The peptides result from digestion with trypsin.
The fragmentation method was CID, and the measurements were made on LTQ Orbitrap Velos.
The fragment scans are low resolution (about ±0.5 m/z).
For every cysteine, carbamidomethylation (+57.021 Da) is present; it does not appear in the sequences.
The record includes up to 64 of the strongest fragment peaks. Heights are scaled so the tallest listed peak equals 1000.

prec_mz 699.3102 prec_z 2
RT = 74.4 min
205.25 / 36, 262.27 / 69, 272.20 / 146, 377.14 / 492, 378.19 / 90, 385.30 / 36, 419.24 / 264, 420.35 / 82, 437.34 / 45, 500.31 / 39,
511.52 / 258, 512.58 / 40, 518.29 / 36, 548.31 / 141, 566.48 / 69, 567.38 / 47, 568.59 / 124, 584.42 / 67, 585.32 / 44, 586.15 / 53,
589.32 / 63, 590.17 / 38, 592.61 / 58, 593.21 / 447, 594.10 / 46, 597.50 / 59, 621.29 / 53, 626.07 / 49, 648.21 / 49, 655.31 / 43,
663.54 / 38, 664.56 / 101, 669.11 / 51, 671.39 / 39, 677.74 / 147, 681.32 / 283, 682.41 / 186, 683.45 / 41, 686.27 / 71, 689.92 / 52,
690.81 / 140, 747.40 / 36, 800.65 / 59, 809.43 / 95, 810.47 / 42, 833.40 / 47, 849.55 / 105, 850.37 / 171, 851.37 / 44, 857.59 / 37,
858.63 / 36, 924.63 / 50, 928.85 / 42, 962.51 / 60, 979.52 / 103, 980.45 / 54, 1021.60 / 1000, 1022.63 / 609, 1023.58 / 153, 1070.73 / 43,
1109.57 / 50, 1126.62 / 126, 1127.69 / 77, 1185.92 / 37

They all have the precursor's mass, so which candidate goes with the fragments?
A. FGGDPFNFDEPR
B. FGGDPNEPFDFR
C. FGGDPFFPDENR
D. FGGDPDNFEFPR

D, peptide FGGDPDNFEFPR. Matched b and y ions stand at 13 for A, 13 for B, 12 for C and 17 for D.

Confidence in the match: near certain
Peaks accounted for: 272.20 is y2, 419.24 is y3, 548.31 is y4, 809.43 is y6, 1021.60 is y8, 511.52 is y8++, 597.50 is y10++, 205.25 is b2, 262.27 is b3, 377.14 is b4, 589.32 is b6, 850.37 is b8, 979.52 is b9, 1126.62 is b10, 686.27 is b7-NH3, 833.40 is b8-NH3, 378.19 is b4 isotope, 420.35 is y3 isotope, 810.47 is y6 isotope, 851.37 is b8 isotope, 980.45 is b9 isotope, 1022.63 is y8 isotope, 1127.69 is b10 isotope